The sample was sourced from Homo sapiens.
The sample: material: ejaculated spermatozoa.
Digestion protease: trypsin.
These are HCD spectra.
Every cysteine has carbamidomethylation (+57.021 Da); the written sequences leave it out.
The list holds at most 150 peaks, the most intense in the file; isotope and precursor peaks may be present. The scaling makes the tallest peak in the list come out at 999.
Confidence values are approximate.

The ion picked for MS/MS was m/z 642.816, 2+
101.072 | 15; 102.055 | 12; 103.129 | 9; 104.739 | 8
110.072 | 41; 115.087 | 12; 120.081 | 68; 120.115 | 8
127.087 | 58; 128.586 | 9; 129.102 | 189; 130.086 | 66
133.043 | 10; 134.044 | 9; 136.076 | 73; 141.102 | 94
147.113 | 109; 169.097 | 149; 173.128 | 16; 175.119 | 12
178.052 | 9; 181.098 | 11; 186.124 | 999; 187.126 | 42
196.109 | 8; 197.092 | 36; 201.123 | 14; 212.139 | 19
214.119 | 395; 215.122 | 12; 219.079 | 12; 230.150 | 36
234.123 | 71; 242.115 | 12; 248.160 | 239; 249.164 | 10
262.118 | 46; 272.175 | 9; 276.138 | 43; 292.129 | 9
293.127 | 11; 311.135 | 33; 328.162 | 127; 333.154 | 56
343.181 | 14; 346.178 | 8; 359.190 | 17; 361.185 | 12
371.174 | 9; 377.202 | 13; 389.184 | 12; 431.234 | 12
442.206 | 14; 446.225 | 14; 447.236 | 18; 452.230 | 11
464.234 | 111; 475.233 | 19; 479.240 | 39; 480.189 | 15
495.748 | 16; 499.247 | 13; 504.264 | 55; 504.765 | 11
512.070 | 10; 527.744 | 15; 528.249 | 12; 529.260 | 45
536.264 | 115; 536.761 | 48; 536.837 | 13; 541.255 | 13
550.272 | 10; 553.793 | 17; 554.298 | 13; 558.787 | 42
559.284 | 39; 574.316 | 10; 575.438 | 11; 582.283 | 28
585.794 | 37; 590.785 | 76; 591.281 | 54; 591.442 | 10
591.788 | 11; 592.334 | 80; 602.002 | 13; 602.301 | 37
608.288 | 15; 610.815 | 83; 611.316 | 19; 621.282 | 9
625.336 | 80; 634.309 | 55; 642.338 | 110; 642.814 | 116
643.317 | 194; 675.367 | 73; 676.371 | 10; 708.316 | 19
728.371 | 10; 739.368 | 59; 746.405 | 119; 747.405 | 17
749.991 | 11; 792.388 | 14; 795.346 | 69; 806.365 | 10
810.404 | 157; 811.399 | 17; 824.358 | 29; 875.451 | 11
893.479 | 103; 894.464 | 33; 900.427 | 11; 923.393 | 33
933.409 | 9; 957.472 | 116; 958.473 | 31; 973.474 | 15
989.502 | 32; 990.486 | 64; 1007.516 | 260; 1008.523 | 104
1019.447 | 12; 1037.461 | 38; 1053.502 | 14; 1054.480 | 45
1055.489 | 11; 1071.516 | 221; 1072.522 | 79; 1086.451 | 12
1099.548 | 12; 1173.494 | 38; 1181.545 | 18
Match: NVNFAM[Oxidation]KSETK
Probability: 0.99
Other contenders: nothing close
Modifications: oxidation on M6
Molecular formula: C54H89N15O19S
Calculated mass: 1283.6180 Da
From protein: A-kinase anchor protein 3 (AKAP3, O75969)
Position in protein: 419-429
Species: Homo sapiens
Neutral mass: 1283.617 Da
Order taken from the database: none
Marked peaks: 147.113 [y1], 248.160 [y2], 377.202 [y3], 464.234 [y4], 592.334 [y5], 739.368 [y6], 810.404 [y7], 957.472 [y8], 479.240 [y8²⁺], 1071.516 [y9], 536.264 [y9²⁺], 585.794 [y10²⁺], 214.119 [b2], 328.162 [b3], 475.233 [b4], 1037.461 [b9], 129.102 [y1-H2O], 130.086 [y1-NH3], 230.150 [y2-H2O], 359.190 [y3-H2O], 446.225 [y4-H2O], 574.316 [y5-H2O], 675.367 [y6-CH4SO], 361.185 [y6-H2O²⁺], 746.405 [y7-CH4SO], 792.388 [y7-H2O], 893.479 [y8-CH4SO], 1007.516 [y9-CH4SO], 1053.502 [y9-H2O], 1054.480 [y9-NH3], 504.264 [y9-CH4SO²⁺], 527.744 [y9-NH3²⁺], 553.793 [y10-CH4SO²⁺], 196.109 [b2-H2O], 197.092 [b2-NH3], 311.135 [b3-NH3], 973.474 [b9-CH4SO], 186.124 [a2], 447.236 [a4], 610.815 [precursor-CH4SO²⁺], 634.309 [precursor-NH3²⁺], 642.814 [precursor²⁺], 219.079 [AM[Oxidation] internal], 234.123 [NF-CO internal], 262.118 [NF internal], 276.138 [M[Oxidation]K internal], 333.154 [NFA internal], 480.189 [NFAM[Oxidation] internal], 102.055 [imm E], 120.081 [imm F], 187.126 [a2 isotope], 215.122 [b2 isotope], 249.164 [y2 isotope], 504.765 [y9-CH4SO²⁺ isotope], 528.249 [y9-NH3²⁺ isotope], 536.761 [y9²⁺ isotope], 554.298 [y10-CH4SO²⁺ isotope], 611.316 [precursor-CH4SO²⁺ isotope], 676.371 [y6-CH4SO isotope], 747.405 [y7-CH4SO isotope], 958.473 [y8 isotope], 1008.523 [y9-CH4SO isotope], 1055.489 [y9-NH3 isotope], 1072.522 [y9 isotope]